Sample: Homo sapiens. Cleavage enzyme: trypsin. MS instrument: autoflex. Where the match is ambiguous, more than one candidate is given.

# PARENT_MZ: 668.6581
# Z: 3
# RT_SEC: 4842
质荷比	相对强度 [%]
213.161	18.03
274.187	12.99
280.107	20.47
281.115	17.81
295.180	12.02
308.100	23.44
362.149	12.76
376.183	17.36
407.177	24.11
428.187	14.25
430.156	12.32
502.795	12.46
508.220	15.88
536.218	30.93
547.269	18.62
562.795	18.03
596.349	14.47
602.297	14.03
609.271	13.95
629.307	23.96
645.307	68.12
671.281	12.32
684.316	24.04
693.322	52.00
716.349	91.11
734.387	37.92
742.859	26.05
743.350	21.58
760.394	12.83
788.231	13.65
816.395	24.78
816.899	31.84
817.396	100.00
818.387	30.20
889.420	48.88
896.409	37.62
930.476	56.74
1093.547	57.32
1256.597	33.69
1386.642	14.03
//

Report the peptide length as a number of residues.
Residues: 16.

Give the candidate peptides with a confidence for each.
- VIC(+57.02)FVEYYLTAFHEGR (99%)

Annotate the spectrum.
y7: 817.396
y6: 716.349
y5: 645.307
y9: 1093.547
y8: 930.476
y11++: 693.322
y14++: 896.409
y10: 1256.597
y13++ isotope: 816.899
int. C(+57.02)FVE: 536.218
y12++: 742.859
y13++: 816.395
int. C(+57.02)FV: 407.177
y11-H2O++: 684.316
y9++: 547.269
b2: 213.161
int. FVE: 376.183

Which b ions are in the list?
b2.